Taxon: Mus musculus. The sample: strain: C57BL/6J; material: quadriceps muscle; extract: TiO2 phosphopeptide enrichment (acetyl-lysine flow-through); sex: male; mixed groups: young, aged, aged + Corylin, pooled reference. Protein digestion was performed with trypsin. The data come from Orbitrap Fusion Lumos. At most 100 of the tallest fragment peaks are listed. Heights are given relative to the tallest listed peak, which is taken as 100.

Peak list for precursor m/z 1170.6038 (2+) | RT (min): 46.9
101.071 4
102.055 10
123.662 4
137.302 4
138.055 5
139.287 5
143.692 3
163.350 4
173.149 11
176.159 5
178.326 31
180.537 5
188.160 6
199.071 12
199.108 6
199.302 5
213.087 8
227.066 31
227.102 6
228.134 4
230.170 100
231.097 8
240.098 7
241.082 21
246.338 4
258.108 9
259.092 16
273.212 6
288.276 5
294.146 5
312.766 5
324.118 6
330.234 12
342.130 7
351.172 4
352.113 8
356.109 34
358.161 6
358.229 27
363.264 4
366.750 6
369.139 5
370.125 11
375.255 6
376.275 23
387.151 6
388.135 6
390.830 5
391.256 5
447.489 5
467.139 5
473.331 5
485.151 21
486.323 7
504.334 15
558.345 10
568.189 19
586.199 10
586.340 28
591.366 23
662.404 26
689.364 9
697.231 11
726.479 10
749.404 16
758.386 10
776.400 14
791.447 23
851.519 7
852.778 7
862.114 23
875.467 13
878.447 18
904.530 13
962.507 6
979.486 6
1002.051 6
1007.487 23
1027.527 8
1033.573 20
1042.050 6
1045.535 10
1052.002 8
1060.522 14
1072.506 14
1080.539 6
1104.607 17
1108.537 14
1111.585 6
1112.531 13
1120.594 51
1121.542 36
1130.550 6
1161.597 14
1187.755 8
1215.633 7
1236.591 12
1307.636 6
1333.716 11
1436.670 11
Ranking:
  [+229.1629]-QK[+100.0160]YEETQAELEASQK[+229.1629] - strong
Modifications: a TMT 6/10/11-plex tag on the N-terminus, succinylation on K2 and a TMT 6/10/11-plex tag on K15 | Theoretical neutral mass: 2339.1898 Da | Matched intensity: 41% | Bonds covered: 14 of 14 | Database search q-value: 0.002 | Protein: Myosin-4 (Myh4, Q5SX39) | Residues: 1462-1476
Annotated peaks:
| m/z | ion |
|---|---|
| 101.07 | imm. Q |
| 102.06 | imm. E |
| 230.17 | intact tag |
| 330.23 | a1 |
| 358.23 | b1 |
| 376.28 | y1 |
| 486.32 | y2-H2O |
| 504.33 | y2 |
| 558.35 | a2 |
| 586.34 | b2 |
| 591.37 | y3 |
| 662.40 | y4 |
| 749.40 | b3 |
| 791.45 | y5 |
| 878.45 | b4 |
| 904.53 | y6 |
| 1007.49 | b5 |
| 1033.57 | y7 |
| 1080.54 | a6 |
| 1104.61 | y8 |
| 1108.54 | b6 |
| 1161.60 | parent-H2O^2 |
| 1215.63 | y9-NH3 |
| 1236.59 | b7 |
| 1307.64 | b8 |
| 1333.72 | y10 |
| 1436.67 | b9 |